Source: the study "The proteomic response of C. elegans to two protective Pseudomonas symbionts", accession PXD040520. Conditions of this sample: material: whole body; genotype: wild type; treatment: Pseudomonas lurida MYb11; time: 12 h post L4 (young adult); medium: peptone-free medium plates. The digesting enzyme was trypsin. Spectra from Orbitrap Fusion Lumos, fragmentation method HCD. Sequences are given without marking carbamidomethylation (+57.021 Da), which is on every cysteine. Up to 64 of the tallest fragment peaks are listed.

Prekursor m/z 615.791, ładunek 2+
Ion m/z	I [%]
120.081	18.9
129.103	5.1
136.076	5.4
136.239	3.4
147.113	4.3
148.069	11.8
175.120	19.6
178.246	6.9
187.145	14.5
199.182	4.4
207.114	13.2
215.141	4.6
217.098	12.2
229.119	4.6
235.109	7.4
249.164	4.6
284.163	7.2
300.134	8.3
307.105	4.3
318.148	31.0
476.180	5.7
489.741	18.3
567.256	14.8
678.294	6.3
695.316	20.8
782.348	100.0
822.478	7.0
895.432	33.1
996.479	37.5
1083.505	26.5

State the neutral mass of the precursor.
The expression (m/z − 1.00728) × 2 evaluates to 1229.567 Da.

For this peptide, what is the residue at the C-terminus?
R, arginine.

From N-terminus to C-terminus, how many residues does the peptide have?
The peptide is 10 residues long.

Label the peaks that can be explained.
- 175.120: y(1) +R
- 567.256: y(4) +NYD
- 695.316: y(5) +Q
- 782.348: y(6) +S
- 895.432: y(7) +L
- 996.479: y(8) +T
- 1083.505: y(9) +S
- 235.109: b(2) +FS
- 678.294: y(5)-NH3
- 489.741: y(8)-H2O²⁺
- 217.098: b(2)-H2O
- 318.148: b(3)-H2O
- 207.114: a(2)
- 187.145: int(TL-CO)
- 215.141: int(TL)
- 120.081: Imm-F
- 136.076: Imm-Y

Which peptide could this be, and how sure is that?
{"FSTLSQNYDR": "99%"}

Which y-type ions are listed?
y1, y4, y5, y6, y7, y8 and y9.

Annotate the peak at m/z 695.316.
m/z 695.316 represents y(5), namely the last 5 residues (QNYDR), charge 1+.